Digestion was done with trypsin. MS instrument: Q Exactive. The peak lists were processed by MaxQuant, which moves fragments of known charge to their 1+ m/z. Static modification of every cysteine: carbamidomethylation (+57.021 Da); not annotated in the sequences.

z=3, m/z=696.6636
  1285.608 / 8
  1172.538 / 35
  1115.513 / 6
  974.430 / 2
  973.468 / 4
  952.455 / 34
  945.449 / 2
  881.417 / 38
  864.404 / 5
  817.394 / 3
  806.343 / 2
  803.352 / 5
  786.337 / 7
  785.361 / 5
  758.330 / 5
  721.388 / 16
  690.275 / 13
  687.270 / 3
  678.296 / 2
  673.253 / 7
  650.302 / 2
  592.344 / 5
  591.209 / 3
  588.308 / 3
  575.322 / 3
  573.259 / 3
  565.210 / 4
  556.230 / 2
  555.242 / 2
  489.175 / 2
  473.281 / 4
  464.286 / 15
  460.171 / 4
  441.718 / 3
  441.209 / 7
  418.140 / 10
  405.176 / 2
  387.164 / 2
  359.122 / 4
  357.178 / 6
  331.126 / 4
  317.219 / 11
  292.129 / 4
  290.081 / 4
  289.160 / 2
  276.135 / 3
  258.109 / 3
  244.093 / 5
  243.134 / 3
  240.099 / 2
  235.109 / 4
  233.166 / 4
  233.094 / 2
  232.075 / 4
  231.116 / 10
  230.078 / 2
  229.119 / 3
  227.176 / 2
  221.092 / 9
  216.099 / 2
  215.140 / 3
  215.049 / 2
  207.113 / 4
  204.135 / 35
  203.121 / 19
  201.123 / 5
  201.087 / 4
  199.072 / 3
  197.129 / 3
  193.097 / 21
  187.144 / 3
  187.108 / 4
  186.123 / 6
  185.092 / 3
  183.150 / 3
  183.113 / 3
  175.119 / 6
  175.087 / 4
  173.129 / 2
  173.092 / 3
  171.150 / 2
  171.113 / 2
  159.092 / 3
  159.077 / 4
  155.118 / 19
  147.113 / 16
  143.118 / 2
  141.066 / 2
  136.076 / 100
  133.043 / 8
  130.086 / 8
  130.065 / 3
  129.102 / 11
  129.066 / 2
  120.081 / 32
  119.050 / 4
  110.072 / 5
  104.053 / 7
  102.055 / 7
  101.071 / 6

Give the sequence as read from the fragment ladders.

Neutral mass 2086.969 Da (precursor m/z 696.6636, 3+).

y ions, from the C-terminus, starting at water plus a proton (19.018):
y1 147.113: +128.095 = K
y2 204.135: +57.022 = G
y3 317.219: +113.084 = L/I
y4 464.286: +147.067 = F
y5 592.344: +128.058 = Q
y6 721.388: +129.044 = E
y7 881.417: +160.029 = C(+57.02)
y8 952.455: +71.038 = A
y9 1115.513: +163.058 = Y
y10 1172.538: +57.025 = G
Interval from the last y ion to the full peptide (MH+): 915.44 = an unresolved gap

b series, read from the N-terminus, beginning at a proton (1.007):
b2 231.116: +230.109 = tentatively E + T, or M + V, order unknown
b? 690.275: +459.159 = an unresolved gap
b? 803.352: +113.077 = L/I
b? 973.468: +170.116 = tentatively A + V, or G + L/I, order unknown

Across the two ladders, b 803.352 to the complement of y 1172.538: 113.09 = L/I

Sequence with mass gaps: [230.109 Da][459.159 Da]LLGYACEQFLGK. Each L may be isoleucine.

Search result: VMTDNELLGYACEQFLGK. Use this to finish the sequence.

- VM: calculated 230.109, observed 230.109
- TDNE: calculated 459.160, observed 459.159
Peptide mass: 2086.970 Da (calculated).

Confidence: 0.99
Interpreted peaks:
136.076 Imm-Y
881.417 y7+
1172.538 y10+
204.135 y2+
952.455 y8+
120.081 Imm-F
193.097 int GY-CO
203.121 a2+
147.113 y1+
721.388 y6+
464.286 y4+
690.275 b6+
317.219 y3+
129.102 y1-H2O+
418.140 int CEQ
231.116 b2+
221.092 int GY
130.086 y1-NH3+
133.043 Imm-C(cam)
102.055 Imm-E
786.337 b7-NH3+
104.053 Imm-M
673.253 b6-NH3+
441.209 y7++
101.071 Imm-Q
357.178 int NEL
1115.513 y9+
186.123 y2-H2O+
803.352 b7+
244.093 int NE
592.344 y5+
331.126 int TDN
290.081 int CE
232.075 int AC
359.122 int DNE
187.108 y2-NH3+
565.210 int CEQF
292.129 int GYA
973.468 b9+
235.109 int YA
207.113 int YA-CO
215.140 int EL-CO
258.109 int EQ
276.135 int QF
575.322 y5-NH3+
243.134 int EL
230.078 int DN
227.176 int LL
171.113 int LG
233.094 int MT
143.118 int LG-CO
405.176 int EQF
240.099 int EQ-H2O
387.164 int EQF-H2O
489.175 int ACEQ
216.099 int NE-CO